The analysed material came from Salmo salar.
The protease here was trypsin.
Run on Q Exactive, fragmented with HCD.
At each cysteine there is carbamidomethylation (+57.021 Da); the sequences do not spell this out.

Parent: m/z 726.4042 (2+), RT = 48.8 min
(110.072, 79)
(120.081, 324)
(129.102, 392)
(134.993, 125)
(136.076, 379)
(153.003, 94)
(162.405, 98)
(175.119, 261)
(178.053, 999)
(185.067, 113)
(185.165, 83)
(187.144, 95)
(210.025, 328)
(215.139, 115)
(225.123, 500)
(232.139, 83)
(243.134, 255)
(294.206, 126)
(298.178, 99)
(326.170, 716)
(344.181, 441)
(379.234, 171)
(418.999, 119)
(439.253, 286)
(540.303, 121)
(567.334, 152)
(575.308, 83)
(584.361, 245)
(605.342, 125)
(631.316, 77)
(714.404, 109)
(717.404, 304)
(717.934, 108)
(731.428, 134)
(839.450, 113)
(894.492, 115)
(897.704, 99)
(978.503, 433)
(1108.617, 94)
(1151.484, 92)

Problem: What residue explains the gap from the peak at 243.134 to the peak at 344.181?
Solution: Gap: 101.047 | Match: threonine (T) | Residue mass: 101.048

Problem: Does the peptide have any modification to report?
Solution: Yes, the peptide is modified: acetylation on the N-terminus.

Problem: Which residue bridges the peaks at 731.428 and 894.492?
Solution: Spacing 163.064 -> tyrosine (Y), residue mass 163.063.

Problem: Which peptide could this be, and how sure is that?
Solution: [Acetyl]-SLTLTYFPVRGR - very strong, 99%

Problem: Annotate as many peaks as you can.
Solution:
  326.170 b3-H2O+
  225.123 b2-H2O+
  344.181 b3+
  978.503 y8-NH3+
  136.076 Imm-Y
  120.081 Imm-F
  717.404 parent-H2O++
  439.253 b4-H2O+
  175.119 y1+
  243.134 b2+
  584.361 y5+
  567.334 y5-NH3+
  731.428 y6+
  605.342 y10++
  540.303 b5-H2O+
  894.492 y7+
  215.139 a2+
  714.404 y6-NH3+
  1108.617 y9+
  232.139 y2+